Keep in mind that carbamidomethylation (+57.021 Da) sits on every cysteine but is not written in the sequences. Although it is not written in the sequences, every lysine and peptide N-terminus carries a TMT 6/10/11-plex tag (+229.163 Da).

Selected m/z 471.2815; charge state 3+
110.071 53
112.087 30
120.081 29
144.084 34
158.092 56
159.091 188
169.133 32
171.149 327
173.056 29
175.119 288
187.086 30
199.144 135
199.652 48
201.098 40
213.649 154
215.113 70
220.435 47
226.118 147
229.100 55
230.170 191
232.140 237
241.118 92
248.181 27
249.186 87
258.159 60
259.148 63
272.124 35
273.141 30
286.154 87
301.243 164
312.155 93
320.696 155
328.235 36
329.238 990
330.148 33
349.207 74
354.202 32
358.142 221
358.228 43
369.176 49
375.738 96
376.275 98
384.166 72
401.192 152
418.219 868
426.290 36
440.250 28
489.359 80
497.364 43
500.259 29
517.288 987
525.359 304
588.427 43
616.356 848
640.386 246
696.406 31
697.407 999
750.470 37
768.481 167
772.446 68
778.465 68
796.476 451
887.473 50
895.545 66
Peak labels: 697.41 b(5); 329.24 b(1); 517.29 y(4); 418.22 y(3); 616.36 y(5); 796.48 b(6); 171.15 int VV-CO; 525.36 b(3); 175.12 y(1); 640.39 b(4); 232.14 y(2); 230.17 cleaved tag; 159.09 imm W; 768.48 a(6); 301.24 a(1); 401.19 y(3)-NH3; 199.14 int VV; 312.16 int PVD; 286.15 int VW; 215.11 y(2)-NH3; 772.45 y(7); 778.47 b(6)-H2O; 895.55 b(7); 259.15 y(4)^2; 258.16 int VW-CO; 158.09 y(1)-NH3; 887.47 y(8); 369.18 int PVDG; 497.36 a(3); 201.10 y(3)-NH3^2; 426.29 b(2); 272.12 int VDG; 112.09 imm R-NH3; 173.06 int DG; 500.26 y(4)-NH3
Suggested sequence: VPVDGVVVWGR, probability 0.99
PTMs: only the fixed ones
Mass error: +2.9 ppm
Share of listed intensity explained: 81%
Cleavages seen: 10 of 10
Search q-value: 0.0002

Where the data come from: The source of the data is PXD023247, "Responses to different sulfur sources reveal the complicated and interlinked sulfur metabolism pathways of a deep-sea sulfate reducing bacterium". Sample species: Oceanidesulfovibrio marinus. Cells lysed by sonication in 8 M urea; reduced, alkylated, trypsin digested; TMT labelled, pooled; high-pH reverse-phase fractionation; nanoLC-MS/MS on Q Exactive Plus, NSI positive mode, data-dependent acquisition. Experimental condition: run type: fraction series; strain: CS1; material: cells. The protease used was trypsin. Fragmentation by HCD; spectra measured on Q Exactive Plus.